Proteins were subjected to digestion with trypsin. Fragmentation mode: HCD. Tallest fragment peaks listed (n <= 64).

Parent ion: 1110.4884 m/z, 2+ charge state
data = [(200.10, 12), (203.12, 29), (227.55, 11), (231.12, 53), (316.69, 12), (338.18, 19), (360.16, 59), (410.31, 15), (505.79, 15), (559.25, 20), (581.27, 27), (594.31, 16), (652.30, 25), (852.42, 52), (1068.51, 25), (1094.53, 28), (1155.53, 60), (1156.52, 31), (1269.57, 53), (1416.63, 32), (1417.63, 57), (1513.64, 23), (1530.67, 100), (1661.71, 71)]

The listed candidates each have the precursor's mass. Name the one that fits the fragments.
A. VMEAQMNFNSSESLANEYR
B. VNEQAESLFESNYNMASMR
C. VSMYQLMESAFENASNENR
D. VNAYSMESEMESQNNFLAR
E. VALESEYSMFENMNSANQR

VMEAQMNFNSSESLANEYR, labeled A.

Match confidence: 99%
Peak assignments: 200.10 is int. AQ | 203.12 is a2 | 231.12 is b2 | 338.18 is y2 | 360.16 is b3 | 559.25 is b5 | 581.27 is y4 | 652.30 is y5 | 852.42 is y7 | 1068.51 is y9 | 1155.53 is y10 | 1269.57 is y11 | 1416.63 is y12 | 1513.64 is y13-17 | 1530.67 is y13 | 1661.71 is y14